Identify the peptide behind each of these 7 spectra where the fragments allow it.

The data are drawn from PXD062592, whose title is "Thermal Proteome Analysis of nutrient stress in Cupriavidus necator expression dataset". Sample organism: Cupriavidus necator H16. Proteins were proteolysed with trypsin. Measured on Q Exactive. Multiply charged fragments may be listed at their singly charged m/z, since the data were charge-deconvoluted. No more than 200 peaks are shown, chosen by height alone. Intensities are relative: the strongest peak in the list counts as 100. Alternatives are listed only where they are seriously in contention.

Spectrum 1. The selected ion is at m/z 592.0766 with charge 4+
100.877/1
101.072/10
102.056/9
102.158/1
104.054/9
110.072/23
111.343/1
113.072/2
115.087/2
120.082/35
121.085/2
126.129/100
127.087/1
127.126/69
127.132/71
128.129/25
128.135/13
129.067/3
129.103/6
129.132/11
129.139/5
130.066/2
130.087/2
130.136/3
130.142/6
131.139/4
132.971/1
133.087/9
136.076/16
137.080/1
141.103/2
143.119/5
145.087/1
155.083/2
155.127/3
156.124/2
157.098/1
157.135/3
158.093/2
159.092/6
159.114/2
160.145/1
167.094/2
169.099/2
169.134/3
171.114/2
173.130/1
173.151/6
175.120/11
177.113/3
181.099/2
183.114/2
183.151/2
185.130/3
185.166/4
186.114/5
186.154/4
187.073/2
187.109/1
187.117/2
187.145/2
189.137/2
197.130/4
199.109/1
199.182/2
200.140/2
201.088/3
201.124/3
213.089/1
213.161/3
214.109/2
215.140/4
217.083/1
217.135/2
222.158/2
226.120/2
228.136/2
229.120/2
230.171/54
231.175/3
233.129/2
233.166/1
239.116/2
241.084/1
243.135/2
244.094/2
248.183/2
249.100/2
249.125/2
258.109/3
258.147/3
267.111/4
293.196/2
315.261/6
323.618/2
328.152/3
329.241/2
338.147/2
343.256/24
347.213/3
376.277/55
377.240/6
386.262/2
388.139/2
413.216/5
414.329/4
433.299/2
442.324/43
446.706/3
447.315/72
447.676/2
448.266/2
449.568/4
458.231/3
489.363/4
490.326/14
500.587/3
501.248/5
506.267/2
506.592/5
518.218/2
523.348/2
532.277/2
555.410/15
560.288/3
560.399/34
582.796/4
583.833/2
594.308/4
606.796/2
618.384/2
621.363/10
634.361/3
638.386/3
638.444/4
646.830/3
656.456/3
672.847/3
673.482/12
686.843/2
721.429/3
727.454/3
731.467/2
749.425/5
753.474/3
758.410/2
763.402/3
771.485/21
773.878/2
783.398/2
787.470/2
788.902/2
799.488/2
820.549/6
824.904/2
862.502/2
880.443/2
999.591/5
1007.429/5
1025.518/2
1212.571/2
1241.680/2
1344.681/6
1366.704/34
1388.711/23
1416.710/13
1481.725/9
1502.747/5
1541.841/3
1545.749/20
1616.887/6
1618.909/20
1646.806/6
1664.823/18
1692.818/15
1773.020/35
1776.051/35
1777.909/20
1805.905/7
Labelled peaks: [(376.277, "y(1) +K[+229.1629]"), (447.315, "y(2) +A"), (560.399, "y(3) +I"), (673.482, "y(4) +L"), (820.549, "y(5) +F"), (1366.704, "y(10)"), (1481.725, "y(11) +D"), (532.277, "y(12)^3 +L"), (343.256, "b(1) +[+229.1629]-L"), (442.324, "b(2) +V"), (555.410, "b(3) +I"), (656.456, "b(4) +T"), (771.485, "b(5) +D"), (999.591, "b(7) +LD"), (1545.749, "b(12)"), (1692.818, "b(13) +F"), (1805.905, "b(14) +L"), (646.830, "y(9)-NH3^2"), (788.902, "y(12)-H2O^2"), (638.444, "b(4)-H2O"), (753.474, "b(5)-H2O"), (315.261, "a(1)"), (414.329, "a(2)"), (1664.823, "a(13)"), (1777.909, "a(14)"), (157.135, "int. IA-CO"), (185.130, "int. IA"), (185.166, "int. VI-CO"), (187.145, "int. IT-CO"), (197.130, "int. IT-H2O"), (201.124, "int. DL-CO"), (213.161, "int. VI"), (215.140, "int. IT"), (217.083, "int. TD"), (229.120, "int. DL"), (110.072, "Imm-H"), (120.082, "Imm-F"), (230.171, "whole tag"), (126.129, "reporter ion"), (127.126, "reporter ion"), (127.132, "reporter ion"), (128.129, "reporter ion"), (128.135, "reporter ion"), (129.132, "reporter ion"), (129.139, "reporter ion"), (130.136, "reporter ion"), (130.142, "reporter ion"), (131.139, "reporter ion"), (121.085, "Imm-F+i"), (231.175, "whole tag+i")]
Putative peptide: [+229.1629]-LVITDLDGNAHEFLIAK[+229.1629] with a calcium ion in place of two protons (+37.947 Da); the site is not settled (prob. 0.90)
Source protein: DNA-directed RNA polymerase subunit beta' (rpoC, Q0K607); Neutral mass: 2364.277 Da

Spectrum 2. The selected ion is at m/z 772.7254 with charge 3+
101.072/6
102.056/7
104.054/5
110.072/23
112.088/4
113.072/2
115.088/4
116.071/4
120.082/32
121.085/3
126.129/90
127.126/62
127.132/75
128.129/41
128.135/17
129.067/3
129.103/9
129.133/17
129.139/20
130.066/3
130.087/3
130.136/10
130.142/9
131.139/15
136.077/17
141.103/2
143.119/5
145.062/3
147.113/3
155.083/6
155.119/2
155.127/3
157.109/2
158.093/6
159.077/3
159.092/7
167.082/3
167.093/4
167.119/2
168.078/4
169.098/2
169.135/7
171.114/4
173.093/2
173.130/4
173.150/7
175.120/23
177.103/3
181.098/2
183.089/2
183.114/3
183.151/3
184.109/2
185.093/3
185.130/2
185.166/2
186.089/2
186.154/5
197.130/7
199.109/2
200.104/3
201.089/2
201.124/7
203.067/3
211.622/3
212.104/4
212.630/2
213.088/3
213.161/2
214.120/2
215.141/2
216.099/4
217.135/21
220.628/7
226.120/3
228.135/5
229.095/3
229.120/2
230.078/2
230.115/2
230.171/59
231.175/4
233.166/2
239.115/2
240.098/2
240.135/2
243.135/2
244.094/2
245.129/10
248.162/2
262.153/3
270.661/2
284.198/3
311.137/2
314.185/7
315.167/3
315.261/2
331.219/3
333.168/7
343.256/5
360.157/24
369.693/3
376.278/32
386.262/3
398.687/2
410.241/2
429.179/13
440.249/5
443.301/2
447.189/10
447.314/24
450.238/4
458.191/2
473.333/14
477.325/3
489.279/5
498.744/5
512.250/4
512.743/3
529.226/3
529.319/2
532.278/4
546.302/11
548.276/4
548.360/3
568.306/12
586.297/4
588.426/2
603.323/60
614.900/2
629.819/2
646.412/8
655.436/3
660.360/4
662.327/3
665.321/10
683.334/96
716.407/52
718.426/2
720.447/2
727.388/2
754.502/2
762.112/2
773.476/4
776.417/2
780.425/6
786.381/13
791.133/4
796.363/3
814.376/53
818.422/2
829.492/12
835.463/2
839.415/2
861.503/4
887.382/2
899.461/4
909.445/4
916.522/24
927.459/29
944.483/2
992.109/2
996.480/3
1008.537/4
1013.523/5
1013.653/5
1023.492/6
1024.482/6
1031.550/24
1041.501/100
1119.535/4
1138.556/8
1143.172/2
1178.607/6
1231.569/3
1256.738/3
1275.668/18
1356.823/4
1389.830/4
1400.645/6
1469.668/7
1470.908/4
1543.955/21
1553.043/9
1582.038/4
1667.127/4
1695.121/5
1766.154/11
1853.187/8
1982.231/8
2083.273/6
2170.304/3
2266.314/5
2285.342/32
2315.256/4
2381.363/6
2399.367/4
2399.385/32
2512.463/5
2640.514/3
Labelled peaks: [(175.120, "y(1) +R"), (262.153, "y(2) +S"), (489.279, "y(5) +GGL"), (546.302, "y(6) +G"), (603.323, "y(7) +G"), (716.407, "y(8) +L"), (829.492, "y(9) +L"), (916.522, "y(10) +S"), (1031.550, "y(11) +D"), (1275.668, "y(13) +PF"), (212.630, "b(1)^2 +[+229.1629]-H[+57.0215]"), (814.376, "b(4) +QDM[+15.9949]"), (927.459, "b(5) +L"), (1041.501, "b(6) +N"), (1138.556, "b(7) +P"), (1400.645, "b(9) +FD"), (157.109, "y(1)-H2O"), (158.093, "y(1)-NH3"), (586.297, "y(7)-NH3"), (796.363, "b(4)-H2O"), (398.687, "b(4)-H2O^2"), (909.445, "b(5)-H2O"), (1023.492, "b(6)-H2O"), (1024.482, "b(6)-NH3"), (512.250, "b(6)-H2O^2"), (512.743, "b(6)-NH3^2"), (1469.668, "b(10)-H2O"), (786.381, "a(4)"), (899.461, "a(5)"), (143.119, "int. LG-CO"), (171.114, "int. LG"), (173.130, "int. SL-CO"), (183.114, "int. SL-H2O"), (184.109, "int. NP-CO"), (201.124, "int. SL"), (203.067, "int. DS"), (212.104, "int. NP"), (216.099, "int. QD-CO"), (217.135, "int. PF-CO"), (228.135, "int. LN"), (229.095, "int. GGGG"), (244.094, "int. QD"), (245.129, "int. PF"), (284.198, "int. LLG"), (315.167, "int. GGLS"), (360.157, "int. PFD"), (447.189, "int. PFDS"), (101.072, "Imm-Q"), (104.054, "Imm-M"), (110.072, "Imm-H"), (112.088, "Imm-R-NH3"), (120.082, "Imm-F"), (230.171, "whole tag"), (126.129, "reporter ion"), (127.126, "reporter ion"), (127.132, "reporter ion"), (128.129, "reporter ion"), (128.135, "reporter ion"), (129.133, "reporter ion"), (129.139, "reporter ion"), (130.136, "reporter ion"), (130.142, "reporter ion"), (131.139, "reporter ion"), (121.085, "Imm-F+i"), (231.175, "whole tag+i")]
Putative peptide: [+229.1629]-H[+57.0215]QDM[+15.9949]LNPFDSLLGGGGLSR (prob. 0.70)
Neutral mass: 2315.154 Da

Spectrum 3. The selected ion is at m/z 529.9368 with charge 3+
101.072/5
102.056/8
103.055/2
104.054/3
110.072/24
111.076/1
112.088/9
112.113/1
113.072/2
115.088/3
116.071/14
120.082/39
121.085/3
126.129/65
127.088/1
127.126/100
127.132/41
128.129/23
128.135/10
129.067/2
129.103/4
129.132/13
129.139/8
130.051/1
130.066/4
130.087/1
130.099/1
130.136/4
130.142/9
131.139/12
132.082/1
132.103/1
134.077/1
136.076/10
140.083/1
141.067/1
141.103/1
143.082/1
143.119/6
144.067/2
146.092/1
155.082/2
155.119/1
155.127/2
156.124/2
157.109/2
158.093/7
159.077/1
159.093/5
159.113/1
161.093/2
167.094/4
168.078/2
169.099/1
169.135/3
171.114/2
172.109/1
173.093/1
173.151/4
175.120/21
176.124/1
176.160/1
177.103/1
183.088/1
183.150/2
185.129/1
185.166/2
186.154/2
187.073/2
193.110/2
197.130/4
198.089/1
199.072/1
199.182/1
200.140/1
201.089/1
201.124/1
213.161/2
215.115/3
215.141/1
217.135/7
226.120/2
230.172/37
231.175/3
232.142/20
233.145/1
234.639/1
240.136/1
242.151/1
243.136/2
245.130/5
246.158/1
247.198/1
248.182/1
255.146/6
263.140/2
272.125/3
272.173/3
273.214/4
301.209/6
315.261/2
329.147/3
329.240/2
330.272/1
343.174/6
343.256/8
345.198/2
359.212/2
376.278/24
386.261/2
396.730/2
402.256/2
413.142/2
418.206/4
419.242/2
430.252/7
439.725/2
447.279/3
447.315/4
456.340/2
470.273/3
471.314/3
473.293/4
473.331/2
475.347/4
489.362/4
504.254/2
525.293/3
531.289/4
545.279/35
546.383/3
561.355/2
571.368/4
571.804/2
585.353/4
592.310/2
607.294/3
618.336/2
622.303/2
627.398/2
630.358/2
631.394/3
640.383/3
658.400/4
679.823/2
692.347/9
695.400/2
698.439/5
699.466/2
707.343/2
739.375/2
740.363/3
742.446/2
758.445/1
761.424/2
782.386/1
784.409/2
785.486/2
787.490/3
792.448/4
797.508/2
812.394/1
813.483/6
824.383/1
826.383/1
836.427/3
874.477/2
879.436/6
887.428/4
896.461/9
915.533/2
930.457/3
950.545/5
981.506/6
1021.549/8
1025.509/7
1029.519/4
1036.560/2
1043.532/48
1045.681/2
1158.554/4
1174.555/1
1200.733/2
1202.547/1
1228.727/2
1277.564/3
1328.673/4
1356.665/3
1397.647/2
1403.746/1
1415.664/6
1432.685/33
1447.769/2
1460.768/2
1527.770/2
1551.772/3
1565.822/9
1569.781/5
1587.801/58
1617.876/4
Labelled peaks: [(175.120, "y(1) +R"), (232.142, "y(2) +G"), (896.461, "y(8)"), (1043.532, "y(9) +F"), (1158.554, "y(10) +D"), (301.209, "b(1) +[+229.1629]-A"), (430.252, "b(2) +E"), (545.279, "b(3) +D"), (692.347, "b(4) +F"), (1356.665, "b(10)"), (157.109, "y(1)-H2O"), (158.093, "y(1)-NH3"), (215.115, "y(2)-NH3"), (782.386, "y(7)-NH3"), (879.436, "y(8)-NH3"), (439.725, "y(8)-H2O^2"), (1025.509, "y(9)-H2O"), (273.214, "a(1)"), (402.256, "a(2)"), (1328.673, "a(10)"), (1587.801, "parent"), (102.056, "Imm-E"), (112.088, "Imm-R-NH3"), (120.082, "Imm-F"), (230.172, "whole tag"), (126.129, "reporter ion"), (127.126, "reporter ion"), (127.132, "reporter ion"), (128.129, "reporter ion"), (128.135, "reporter ion"), (129.132, "reporter ion"), (129.139, "reporter ion"), (130.136, "reporter ion"), (130.142, "reporter ion"), (131.139, "reporter ion"), (121.085, "Imm-F+i"), (176.124, "y(1)+i"), (231.175, "whole tag+i"), (233.145, "y(2)+i")]
Putative peptide: [+229.1629]-AEDFPFVLGEGR with a sodium ion in place of a proton (+21.982 Da) (unlocalised) (prob. 0.90)
Source protein: Trigger factor (tig, Q0KBK5); Neutral mass: 1586.789 Da

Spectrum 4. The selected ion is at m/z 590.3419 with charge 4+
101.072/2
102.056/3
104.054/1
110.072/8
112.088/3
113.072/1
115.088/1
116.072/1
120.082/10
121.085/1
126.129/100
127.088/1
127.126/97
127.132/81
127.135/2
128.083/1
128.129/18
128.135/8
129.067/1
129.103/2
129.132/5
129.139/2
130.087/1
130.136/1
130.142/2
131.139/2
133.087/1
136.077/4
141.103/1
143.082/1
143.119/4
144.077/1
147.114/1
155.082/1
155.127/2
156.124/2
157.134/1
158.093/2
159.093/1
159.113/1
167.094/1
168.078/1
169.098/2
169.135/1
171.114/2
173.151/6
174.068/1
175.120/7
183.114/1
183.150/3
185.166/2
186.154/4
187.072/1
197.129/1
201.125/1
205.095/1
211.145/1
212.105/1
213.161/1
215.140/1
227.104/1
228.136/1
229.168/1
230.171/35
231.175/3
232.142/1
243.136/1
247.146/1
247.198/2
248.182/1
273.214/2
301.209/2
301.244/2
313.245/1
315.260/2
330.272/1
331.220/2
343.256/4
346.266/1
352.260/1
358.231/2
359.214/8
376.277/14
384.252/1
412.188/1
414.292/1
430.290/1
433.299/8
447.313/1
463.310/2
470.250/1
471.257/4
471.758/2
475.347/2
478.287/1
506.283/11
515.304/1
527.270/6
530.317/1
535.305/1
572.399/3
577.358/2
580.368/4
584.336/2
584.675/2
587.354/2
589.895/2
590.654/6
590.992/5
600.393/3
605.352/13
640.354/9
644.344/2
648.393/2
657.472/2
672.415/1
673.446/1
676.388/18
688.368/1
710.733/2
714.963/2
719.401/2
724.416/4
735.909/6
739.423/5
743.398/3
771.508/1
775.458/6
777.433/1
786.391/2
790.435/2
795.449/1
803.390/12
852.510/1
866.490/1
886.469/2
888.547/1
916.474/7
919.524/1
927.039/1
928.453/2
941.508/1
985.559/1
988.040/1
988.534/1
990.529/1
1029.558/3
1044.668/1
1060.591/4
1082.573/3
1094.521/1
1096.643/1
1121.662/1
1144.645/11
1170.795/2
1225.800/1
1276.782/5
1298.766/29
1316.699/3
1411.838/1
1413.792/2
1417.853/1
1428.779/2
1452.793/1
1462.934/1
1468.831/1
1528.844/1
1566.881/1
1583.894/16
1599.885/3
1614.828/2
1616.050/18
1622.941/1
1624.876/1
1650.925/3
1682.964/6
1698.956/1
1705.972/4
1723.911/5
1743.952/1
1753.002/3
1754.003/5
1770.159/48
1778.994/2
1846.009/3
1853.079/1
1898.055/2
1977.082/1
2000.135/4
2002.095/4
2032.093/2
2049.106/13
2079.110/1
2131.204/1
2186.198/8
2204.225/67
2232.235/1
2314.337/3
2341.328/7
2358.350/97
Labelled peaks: [(376.277, "y(1) +K[+229.1629]"), (433.299, "y(2) +G"), (580.368, "y(3) +F"), (919.524, "y(6) +PNQ"), (1276.782, "y(7) +K[+229.1629]"), (1413.792, "y(8) +D[+21.9819]"), (735.909, "y(9)^2 +G"), (1583.894, "y(10) +L"), (1682.964, "y(11) +V"), (1754.003, "y(12) +A"), (1853.079, "y(13) +V"), (927.039, "y(13)^2"), (2000.135, "y(14) +F"), (359.214, "b(1) +[+229.1629]-E"), (506.283, "b(2) +F"), (605.352, "b(3) +V"), (676.388, "b(4) +A"), (775.458, "b(5) +V"), (888.547, "b(6) +L"), (1082.573, "b(8) +GD[+21.9819]"), (1650.925, "b(11) +K[+229.1629]PN"), (1778.994, "b(12) +Q"), (1452.793, "y(9)-H2O"), (1566.881, "y(10)-NH3"), (331.220, "a(1)"), (478.287, "a(2)"), (577.358, "a(3)"), (648.393, "a(4)"), (1622.941, "a(11)"), (2358.350, "parent"), (101.072, "Imm-Q"), (102.056, "Imm-E"), (120.082, "Imm-F"), (230.171, "whole tag"), (126.129, "reporter ion"), (127.126, "reporter ion"), (127.132, "reporter ion"), (127.135, "reporter ion"), (128.129, "reporter ion"), (128.135, "reporter ion"), (129.132, "reporter ion"), (129.139, "reporter ion"), (130.136, "reporter ion"), (130.142, "reporter ion"), (131.139, "reporter ion"), (121.085, "Imm-F+i"), (231.175, "whole tag+i")]
Putative peptide: [+229.1629]-EFVAVLGDK[+229.1629]PNQFGK[+229.1629] plus a sodium ion in place of a proton (+21.982 Da), site not determined (prob. 0.90)
Source protein: Malate synthase (aceB, Q0K9K7); Neutral mass: 2357.338 Da

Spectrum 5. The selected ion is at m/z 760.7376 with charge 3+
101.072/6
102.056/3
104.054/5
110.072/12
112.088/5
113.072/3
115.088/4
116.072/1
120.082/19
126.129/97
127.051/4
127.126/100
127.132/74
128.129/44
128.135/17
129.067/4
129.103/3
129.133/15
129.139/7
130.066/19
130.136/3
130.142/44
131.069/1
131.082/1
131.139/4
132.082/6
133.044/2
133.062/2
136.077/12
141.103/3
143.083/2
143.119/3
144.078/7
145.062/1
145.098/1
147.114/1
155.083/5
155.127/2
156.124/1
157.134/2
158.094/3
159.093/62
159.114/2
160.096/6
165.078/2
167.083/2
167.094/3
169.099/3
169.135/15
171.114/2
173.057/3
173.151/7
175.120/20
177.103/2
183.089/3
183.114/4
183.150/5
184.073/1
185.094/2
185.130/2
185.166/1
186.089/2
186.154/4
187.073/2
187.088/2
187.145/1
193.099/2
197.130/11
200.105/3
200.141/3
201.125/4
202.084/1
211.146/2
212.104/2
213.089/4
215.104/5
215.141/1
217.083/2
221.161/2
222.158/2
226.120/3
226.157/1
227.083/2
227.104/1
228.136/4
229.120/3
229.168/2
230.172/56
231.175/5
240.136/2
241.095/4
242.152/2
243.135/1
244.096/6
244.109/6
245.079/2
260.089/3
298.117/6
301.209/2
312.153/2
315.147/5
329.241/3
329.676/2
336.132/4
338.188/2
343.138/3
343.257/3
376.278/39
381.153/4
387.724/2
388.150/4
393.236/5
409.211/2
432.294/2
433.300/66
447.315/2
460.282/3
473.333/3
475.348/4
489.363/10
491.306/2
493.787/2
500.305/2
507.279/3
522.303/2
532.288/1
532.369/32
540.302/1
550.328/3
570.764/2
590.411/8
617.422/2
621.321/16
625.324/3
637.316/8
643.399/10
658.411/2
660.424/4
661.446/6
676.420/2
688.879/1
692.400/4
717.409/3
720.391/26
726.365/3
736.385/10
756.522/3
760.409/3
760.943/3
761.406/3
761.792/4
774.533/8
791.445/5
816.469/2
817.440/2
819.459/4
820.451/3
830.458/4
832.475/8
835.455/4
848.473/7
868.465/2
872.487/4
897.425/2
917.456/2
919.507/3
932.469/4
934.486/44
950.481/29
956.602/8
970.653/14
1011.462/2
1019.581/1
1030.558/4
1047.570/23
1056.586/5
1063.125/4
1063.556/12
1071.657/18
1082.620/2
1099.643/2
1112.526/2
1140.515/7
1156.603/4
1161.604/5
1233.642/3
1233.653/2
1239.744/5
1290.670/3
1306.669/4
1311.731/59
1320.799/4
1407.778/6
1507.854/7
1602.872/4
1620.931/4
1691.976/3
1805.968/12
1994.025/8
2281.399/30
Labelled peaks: none made
Putative peptide: not identified
Neutral mass: 2279.191 Da

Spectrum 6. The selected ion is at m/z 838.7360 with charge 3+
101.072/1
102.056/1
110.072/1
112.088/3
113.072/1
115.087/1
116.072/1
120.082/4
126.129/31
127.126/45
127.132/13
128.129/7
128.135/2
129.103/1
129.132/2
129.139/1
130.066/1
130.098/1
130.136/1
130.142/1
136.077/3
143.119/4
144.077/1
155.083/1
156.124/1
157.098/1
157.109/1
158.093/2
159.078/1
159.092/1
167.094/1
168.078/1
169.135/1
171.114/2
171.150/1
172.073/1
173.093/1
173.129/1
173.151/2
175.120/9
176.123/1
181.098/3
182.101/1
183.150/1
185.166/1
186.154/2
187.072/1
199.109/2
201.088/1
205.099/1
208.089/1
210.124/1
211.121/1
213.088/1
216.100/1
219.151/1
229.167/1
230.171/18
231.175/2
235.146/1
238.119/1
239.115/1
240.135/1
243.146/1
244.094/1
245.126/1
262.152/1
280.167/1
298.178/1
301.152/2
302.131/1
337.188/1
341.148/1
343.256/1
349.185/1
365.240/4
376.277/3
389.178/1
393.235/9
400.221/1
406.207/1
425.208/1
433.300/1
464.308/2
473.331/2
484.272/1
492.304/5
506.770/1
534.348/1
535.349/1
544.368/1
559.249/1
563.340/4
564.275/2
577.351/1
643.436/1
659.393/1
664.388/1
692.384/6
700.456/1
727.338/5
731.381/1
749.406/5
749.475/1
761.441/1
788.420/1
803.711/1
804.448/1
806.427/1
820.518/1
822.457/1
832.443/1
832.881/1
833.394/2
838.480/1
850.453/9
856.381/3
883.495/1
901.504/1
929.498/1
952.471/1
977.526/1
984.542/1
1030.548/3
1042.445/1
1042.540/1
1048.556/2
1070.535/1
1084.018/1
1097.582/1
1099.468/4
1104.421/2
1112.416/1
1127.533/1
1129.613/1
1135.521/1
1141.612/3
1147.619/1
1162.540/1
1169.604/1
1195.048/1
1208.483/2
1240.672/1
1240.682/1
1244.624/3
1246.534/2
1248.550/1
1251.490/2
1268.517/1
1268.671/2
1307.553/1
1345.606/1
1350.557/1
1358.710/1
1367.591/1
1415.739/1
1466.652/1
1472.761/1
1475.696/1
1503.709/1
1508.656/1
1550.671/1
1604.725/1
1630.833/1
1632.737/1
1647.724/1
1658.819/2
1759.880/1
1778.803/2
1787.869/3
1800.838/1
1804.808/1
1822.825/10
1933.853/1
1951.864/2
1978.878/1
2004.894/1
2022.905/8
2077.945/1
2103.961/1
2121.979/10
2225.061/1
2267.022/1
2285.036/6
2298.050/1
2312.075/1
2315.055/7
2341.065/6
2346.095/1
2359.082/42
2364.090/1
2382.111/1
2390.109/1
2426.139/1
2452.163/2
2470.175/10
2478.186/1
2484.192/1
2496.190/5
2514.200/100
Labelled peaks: none made
Putative peptide: unidentified
Neutral mass: 2513.186 Da

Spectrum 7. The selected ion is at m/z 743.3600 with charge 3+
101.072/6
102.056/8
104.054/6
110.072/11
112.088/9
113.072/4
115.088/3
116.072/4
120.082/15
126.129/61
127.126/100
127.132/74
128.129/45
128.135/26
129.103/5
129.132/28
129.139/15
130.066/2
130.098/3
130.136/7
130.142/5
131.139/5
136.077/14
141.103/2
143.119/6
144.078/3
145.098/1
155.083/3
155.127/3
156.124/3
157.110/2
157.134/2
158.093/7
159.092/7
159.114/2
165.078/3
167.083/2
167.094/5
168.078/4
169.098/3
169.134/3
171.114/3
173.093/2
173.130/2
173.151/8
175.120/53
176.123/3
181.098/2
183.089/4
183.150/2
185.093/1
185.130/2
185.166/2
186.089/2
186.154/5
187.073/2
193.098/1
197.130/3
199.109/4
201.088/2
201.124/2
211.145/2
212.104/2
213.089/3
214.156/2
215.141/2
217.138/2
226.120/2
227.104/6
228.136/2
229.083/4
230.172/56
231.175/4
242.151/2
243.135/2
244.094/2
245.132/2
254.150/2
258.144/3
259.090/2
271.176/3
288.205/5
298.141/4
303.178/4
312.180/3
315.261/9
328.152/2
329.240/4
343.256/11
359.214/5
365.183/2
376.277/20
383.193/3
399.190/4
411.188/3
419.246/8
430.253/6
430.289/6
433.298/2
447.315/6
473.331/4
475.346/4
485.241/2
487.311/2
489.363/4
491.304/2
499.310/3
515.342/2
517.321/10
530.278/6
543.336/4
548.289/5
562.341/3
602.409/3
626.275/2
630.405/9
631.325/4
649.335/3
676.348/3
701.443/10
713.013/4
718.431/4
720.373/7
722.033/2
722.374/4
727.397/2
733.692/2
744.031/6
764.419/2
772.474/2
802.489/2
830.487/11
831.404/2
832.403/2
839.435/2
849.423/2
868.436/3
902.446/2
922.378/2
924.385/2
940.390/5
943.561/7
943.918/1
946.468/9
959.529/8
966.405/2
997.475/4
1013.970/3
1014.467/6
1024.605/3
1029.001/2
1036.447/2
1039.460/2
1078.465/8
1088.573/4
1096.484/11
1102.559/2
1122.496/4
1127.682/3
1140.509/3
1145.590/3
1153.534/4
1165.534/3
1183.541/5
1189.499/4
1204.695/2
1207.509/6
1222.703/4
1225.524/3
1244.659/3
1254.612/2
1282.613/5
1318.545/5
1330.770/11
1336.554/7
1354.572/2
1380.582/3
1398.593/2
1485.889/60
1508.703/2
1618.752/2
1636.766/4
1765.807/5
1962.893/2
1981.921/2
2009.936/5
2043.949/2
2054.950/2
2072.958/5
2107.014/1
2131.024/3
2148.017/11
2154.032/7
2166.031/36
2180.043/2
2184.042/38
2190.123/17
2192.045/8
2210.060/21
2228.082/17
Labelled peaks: [(175.120, "y(1) +R"), (288.205, "y(2) +I"), (419.246, "y(3) +M"), (548.289, "y(4) +E"), (649.335, "y(5) +T"), (720.373, "y(6) +A"), (1140.509, "y(10)"), (1398.593, "y(12) +EE"), (343.256, "b(1) +[+229.1629]-L"), (430.289, "b(2) +S"), (517.321, "b(3) +S"), (630.405, "b(4) +I"), (701.443, "b(5) +A"), (830.487, "b(6) +E"), (959.529, "b(7) +E"), (1088.573, "b(8) +E"), (1145.590, "b(9) +G"), (1244.659, "b(10) +V"), (1508.703, "b(12) +PE[+37.9469]"), (157.110, "y(1)-H2O"), (158.093, "y(1)-NH3"), (271.176, "y(2)-NH3"), (530.278, "y(4)-H2O"), (631.325, "y(5)-H2O"), (966.405, "y(8)-H2O"), (1122.496, "y(10)-H2O"), (626.275, "y(11)-H2O^2"), (1380.582, "y(12)-H2O"), (499.310, "b(3)-H2O"), (315.261, "a(1)"), (602.409, "a(4)"), (802.489, "a(6)"), (2228.082, "parent"), (254.150, "int. GVP"), (383.193, "int. EGVP"), (102.056, "Imm-E"), (104.054, "Imm-M"), (112.088, "Imm-R-NH3"), (230.172, "whole tag"), (126.129, "reporter ion"), (127.126, "reporter ion"), (127.132, "reporter ion"), (128.129, "reporter ion"), (128.135, "reporter ion"), (129.132, "reporter ion"), (129.139, "reporter ion"), (130.136, "reporter ion"), (130.142, "reporter ion"), (131.139, "reporter ion"), (176.123, "y(1)+i"), (231.175, "whole tag+i")]
Putative peptide: [+229.1629]-LSSIAEEEGVPEATEMIR and a calcium ion in place of two protons (+37.947 Da), position not fixed by the fragments (prob. 0.90)
Source protein: DNA starvation/stationary phase protection protein (H16_A3108, Q0K738); Neutral mass: 2227.058 Da